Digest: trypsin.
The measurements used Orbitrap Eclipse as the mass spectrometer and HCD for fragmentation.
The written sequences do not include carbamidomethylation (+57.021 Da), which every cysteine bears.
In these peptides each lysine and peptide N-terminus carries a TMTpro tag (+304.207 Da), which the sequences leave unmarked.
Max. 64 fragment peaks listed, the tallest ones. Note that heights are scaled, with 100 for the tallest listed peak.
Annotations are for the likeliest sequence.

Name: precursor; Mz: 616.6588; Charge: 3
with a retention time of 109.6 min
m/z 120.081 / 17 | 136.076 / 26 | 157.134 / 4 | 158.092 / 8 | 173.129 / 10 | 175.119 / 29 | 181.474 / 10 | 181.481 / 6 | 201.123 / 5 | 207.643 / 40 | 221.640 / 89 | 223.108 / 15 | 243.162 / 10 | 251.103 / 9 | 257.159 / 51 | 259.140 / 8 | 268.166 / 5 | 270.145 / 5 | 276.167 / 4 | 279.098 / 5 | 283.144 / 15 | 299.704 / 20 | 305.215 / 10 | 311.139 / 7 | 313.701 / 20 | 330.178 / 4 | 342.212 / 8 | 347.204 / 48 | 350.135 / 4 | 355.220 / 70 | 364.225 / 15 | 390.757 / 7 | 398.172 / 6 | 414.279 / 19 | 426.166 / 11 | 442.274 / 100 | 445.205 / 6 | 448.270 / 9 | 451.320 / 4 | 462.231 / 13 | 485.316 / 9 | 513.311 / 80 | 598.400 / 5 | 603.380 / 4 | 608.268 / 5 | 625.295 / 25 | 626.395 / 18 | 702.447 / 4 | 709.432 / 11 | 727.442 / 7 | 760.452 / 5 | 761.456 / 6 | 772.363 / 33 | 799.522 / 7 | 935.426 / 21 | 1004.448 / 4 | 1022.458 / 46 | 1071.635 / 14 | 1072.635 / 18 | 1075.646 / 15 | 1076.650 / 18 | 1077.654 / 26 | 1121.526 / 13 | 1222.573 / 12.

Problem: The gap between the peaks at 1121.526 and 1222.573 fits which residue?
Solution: Between the peaks lies a gap of 101.047, matching threonine (T), for which the residue mass is 101.048.

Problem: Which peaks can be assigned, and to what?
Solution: 175.119 y1 | 276.167 y2 | 347.204 y3 | 462.231 y4 | 625.295 y5 | 772.363 y6 | 935.426 y7 | 1022.458 y8 | 1121.526 y9 | 1222.573 y10 | 442.274 b1 | 221.640 b1++ | 513.311 b2 | 257.159 b2++ | 626.395 b3 | 313.701 b3++ | 727.442 b4 | 364.225 b4++ | 158.092 y1-NH3 | 259.140 y2-NH3 | 330.178 y3-NH3 | 445.205 y4-NH3 | 223.108 y4-NH3++ | 608.268 y5-NH3 | 1004.448 y8-H2O | 709.432 b4-H2O | 355.220 b4-H2O++ | 448.270 b6-H2O++ | 414.279 a1 | 485.316 a2 | 598.400 a3 | 173.129 int TV-CO | 201.123 int TV | 251.103 int SY | 279.098 int YD | 283.144 int YF-CO | 311.139 int YF | 350.135 int YDA | 398.172 int SYF | 426.166 int FYD | 120.081 imm. F | 136.076 imm. Y | 305.215 cleaved tag

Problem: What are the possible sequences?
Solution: HALTVSYFYDATR (high, 99%)